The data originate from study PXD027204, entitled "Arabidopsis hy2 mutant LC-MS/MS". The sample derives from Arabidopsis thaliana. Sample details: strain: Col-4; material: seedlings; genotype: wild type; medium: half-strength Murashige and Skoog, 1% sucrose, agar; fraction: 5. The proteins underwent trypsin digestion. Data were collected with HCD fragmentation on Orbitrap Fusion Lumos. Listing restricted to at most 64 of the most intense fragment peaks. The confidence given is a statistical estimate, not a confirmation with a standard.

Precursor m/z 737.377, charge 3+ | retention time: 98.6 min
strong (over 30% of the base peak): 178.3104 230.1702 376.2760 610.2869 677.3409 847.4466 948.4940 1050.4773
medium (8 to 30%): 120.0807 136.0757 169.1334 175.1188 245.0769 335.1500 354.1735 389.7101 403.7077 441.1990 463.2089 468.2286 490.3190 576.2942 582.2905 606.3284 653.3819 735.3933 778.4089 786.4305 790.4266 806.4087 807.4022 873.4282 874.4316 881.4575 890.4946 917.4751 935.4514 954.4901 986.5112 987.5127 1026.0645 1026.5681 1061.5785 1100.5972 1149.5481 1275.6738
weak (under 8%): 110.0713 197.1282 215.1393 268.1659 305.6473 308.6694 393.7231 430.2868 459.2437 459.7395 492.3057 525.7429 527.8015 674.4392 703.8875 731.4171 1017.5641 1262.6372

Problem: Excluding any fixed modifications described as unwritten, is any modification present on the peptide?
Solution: Yes, it has a TMT 6/10/11-plex tag on the N-terminus, carbamidomethylation on C3 and carbamidomethylation on C16.

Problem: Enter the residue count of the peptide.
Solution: 17 residues in total.

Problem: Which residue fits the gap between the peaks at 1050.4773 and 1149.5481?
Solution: Delta = 99.0708; match: valine (V) (residue mass 99.0684).

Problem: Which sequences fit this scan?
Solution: (+229.16)-YGC(+57.02)PVEDVITGLTIQC(+57.02)R, firm, 99%

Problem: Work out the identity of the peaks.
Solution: 136.0757 -> imm. Y, 169.1334 -> PV-CO internal, 175.1188 -> y1+, 197.1282 -> PV internal, 215.1393 -> IT internal, 230.1702 -> intact tag, 245.0769 -> ED internal, 335.1500 -> y2+, 441.1990 -> PVED internal, 463.2089 -> y3+, 576.2942 -> y4+, 582.2905 -> a3+, 610.2869 -> b3+, 677.3409 -> y5+, 778.4089 -> a5+, 790.4266 -> y6+, 806.4087 -> b5+, 847.4466 -> y7+, 935.4514 -> b6+, 948.4940 -> y8+, 1050.4773 -> b7+, 1061.5785 -> y9+, 1149.5481 -> b8+, 1262.6372 -> b9+, 1275.6738 -> y11+